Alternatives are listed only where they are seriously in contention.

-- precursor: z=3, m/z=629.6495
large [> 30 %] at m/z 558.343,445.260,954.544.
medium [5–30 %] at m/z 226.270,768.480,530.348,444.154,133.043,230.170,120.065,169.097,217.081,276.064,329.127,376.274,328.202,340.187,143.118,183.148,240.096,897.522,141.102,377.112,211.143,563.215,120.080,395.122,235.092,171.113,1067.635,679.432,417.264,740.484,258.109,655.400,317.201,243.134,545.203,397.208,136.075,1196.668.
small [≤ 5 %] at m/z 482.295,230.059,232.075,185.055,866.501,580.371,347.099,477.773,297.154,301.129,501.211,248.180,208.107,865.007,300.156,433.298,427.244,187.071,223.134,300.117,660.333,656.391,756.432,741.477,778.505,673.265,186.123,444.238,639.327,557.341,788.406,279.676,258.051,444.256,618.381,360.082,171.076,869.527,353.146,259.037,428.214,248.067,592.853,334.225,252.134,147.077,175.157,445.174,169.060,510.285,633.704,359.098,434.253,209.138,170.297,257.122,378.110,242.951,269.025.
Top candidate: (tmt)-SQLPLEGLEQPAC(cam)DT
Certainty: almost certain
Modified residues: a TMT 6/10/11-plex tag on the N-terminus and carbamidomethylation on C13
Elemental formula: C77[13C]4H132N19[15N]O29S
Theoretical neutral mass: 1885.9294 Da
Matched intensity: 74%
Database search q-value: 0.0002
Protein's organism: Homo sapiens
Neutral mass: 1885.927 Da
Residues whose order the peaks leave open: P11-A12
Fragment annotation: [(120.065, "y1"), (133.043, "imm(C(cam))"), (141.102, "internal PA-CO"), (143.118, "internal GL-CO"), (169.060, "internal EG-H2O"), (169.097, "internal PA"), (171.113, "internal GL"), (183.148, "internal LP-CO"), (187.071, "internal EG"), (211.143, "internal LP"), (217.081, "y2-H2O"), (230.170, "whole tag"), (232.075, "internal AC(cam)"), (235.092, "y2"), (240.096, "internal EQ-H2O"), (243.134, "internal LE"), (258.109, "internal EQ"), (276.064, "internal C(cam)D"), (297.154, "internal QPA"), (300.156, "internal LEG"), (317.201, "b1"), (329.127, "internal PAC(cam)"), (340.187, "internal PLE"), (347.099, "internal AC(cam)D"), (377.112, "y3-H2O"), (395.122, "y3"), (397.208, "internal PLEG"), (417.264, "a2"), (428.214, "internal GLEQ"), (444.154, "internal PAC(cam)D"), (445.260, "b2"), (530.348, "a3"), (545.203, "y5-H2O"), (558.343, "b3"), (563.215, "y5"), (655.400, "b4"), (673.265, "y6-H2O"), (740.484, "a5"), (768.480, "b5"), (869.527, "a6"), (897.522, "b6"), (954.544, "b7"), (1067.635, "b8"), (1196.668, "b9")]

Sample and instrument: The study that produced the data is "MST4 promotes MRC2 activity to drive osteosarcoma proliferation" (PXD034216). The sample analysed here came from Homo sapiens. Peptides were generated by digestion with trypsin. Fragmentation was carried out by HCD, with Orbitrap Fusion as the instrument.